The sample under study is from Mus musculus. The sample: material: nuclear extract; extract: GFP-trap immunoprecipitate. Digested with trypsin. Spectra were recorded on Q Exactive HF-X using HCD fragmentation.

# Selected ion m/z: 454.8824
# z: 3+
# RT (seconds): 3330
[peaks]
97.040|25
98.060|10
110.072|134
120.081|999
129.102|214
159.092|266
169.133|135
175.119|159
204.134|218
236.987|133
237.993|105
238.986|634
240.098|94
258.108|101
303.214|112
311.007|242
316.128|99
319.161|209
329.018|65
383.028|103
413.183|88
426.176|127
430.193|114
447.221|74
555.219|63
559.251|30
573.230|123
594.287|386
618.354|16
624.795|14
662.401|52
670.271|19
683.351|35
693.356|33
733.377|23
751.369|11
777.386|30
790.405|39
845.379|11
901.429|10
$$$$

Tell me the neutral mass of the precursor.
1361.625 Da, the result of (m/z minus 1.00728) times 3.

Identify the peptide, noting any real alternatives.
EQWEPVFQDGK
Posterior probability: 99%

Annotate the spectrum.
120.081: imm(F)
129.102: y1-H2O
159.092: imm(W)
204.134: y2
240.098: b2-H2O
258.108: b2
316.128: int. WE
319.161: y3
413.183: int. WEP
426.176: b3-H2O
430.193: y4-NH3
447.221: y4
555.219: b4-H2O
573.230: b4
594.287: y5
693.356: y6
790.405: y7